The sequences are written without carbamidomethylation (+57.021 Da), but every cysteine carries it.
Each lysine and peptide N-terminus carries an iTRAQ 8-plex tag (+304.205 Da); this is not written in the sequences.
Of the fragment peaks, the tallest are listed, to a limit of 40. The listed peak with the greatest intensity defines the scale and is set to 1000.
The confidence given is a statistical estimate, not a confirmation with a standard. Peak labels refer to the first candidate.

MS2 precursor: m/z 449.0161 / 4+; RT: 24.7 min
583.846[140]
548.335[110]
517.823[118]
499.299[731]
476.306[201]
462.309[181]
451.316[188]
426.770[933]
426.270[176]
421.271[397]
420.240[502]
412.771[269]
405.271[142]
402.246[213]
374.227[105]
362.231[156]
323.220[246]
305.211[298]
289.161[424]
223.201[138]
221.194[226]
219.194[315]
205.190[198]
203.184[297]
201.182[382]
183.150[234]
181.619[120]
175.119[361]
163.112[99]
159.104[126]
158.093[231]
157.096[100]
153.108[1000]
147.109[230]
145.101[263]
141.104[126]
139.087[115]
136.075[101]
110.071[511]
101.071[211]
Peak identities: 175.119 (y1+ +R), 289.161 (y3+ +GG), 402.246 (y4+ +I), 499.299 (y5+ +P), 420.240 (b1+ +D), 426.770 (b2++ +K), 476.306 (b3++ +V), 583.846 (b5++ +TN), 158.093 (y1-NH3+), 517.823 (b4-H2O++), 101.071 (immonium Q), 305.211 (cleaved tag)
Candidate sequences:
1. DKVTNQPIGGR - 99%
Modified residues: only the fixed ones
Formula: C63[13C]14H133N23[15N]2O23
Error: -3.5 ppm
Protein: DNA-directed RNA polymerase subunit beta (POLR1B, A0A8C2S0V3)
Protein positions: 1019-1029

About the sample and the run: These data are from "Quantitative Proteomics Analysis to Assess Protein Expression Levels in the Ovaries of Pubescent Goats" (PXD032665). Sampled organism(s): Capra hircus. Experimental condition: strain: Anhui white goat; material: ovary; itraq mix: prepubertal and pubertal ovaries. Cleaved with trypsin. Run on Q Exactive HF.